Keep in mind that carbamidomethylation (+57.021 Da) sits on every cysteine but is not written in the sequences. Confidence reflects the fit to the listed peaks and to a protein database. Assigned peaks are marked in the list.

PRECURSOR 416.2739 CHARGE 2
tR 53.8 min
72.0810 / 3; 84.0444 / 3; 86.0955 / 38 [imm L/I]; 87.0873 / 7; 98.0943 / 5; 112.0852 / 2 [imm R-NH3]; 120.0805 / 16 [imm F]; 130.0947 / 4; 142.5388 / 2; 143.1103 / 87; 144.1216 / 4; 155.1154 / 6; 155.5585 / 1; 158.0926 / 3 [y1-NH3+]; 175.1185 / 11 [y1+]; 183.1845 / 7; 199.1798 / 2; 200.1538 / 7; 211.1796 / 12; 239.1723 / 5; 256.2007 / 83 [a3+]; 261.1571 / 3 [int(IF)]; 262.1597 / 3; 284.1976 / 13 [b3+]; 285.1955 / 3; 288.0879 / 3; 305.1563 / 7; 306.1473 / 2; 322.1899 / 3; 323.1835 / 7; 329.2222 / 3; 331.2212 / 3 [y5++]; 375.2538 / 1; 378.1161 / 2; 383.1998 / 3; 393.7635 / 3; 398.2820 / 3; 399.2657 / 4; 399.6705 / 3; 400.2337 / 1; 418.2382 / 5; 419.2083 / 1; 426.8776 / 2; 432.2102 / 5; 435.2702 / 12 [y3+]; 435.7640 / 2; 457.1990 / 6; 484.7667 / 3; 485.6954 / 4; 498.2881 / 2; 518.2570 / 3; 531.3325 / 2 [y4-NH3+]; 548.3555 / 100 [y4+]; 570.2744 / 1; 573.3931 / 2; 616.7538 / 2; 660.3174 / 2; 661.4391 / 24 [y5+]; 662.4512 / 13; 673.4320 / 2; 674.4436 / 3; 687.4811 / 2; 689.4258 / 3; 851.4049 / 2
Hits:
* GLLIFLR (very likely)
Modifications: none
Molecular formula: C41H70N10O8
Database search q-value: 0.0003
Observed mass: 830.533 Da

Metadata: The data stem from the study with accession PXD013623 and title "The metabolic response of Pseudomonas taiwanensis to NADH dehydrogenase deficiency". Taxon: Pseudomonas taiwanensis. The sample: strain: VLB120; material: cells. Digestion of the proteins employed trypsin. Instrument used: 6550 iFunnel Q-TOF LC/MS.